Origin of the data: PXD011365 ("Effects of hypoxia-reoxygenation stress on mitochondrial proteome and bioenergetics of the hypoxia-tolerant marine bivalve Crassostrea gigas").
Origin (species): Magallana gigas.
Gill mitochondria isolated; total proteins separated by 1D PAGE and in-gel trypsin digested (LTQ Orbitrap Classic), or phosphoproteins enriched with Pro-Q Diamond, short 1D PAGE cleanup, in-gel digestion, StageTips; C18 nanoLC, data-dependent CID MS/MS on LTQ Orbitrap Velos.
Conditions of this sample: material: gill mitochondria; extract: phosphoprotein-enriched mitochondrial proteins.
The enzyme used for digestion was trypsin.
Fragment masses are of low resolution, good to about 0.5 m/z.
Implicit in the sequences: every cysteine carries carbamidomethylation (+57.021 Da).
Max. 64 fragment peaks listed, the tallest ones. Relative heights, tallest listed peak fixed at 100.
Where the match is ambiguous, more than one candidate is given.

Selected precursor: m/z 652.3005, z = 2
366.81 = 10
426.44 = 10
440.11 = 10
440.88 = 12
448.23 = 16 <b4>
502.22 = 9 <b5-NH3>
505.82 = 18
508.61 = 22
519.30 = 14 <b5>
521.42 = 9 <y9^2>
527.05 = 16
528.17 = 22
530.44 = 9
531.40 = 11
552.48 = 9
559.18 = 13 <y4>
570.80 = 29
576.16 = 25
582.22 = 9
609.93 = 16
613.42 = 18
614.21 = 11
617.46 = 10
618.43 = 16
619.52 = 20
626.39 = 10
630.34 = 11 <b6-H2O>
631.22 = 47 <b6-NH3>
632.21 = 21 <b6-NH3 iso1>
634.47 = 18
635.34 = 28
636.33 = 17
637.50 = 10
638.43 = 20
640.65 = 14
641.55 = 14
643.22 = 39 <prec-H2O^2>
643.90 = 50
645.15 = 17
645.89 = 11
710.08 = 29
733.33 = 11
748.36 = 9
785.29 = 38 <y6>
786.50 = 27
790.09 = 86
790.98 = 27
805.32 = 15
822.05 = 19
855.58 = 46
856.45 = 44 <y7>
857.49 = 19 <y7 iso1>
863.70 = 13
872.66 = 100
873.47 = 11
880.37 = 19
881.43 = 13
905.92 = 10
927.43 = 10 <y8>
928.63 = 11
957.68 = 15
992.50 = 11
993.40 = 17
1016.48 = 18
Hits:
- FDNAAEPPEWK	0.99
Modifications: none; Molecular formula: C60H82N14O19; Calculated mass: 1302.5881 Da; Bond coverage: 5 of 10; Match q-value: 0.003; Order taken from the database: F1-D2, E6-P7, P8-K11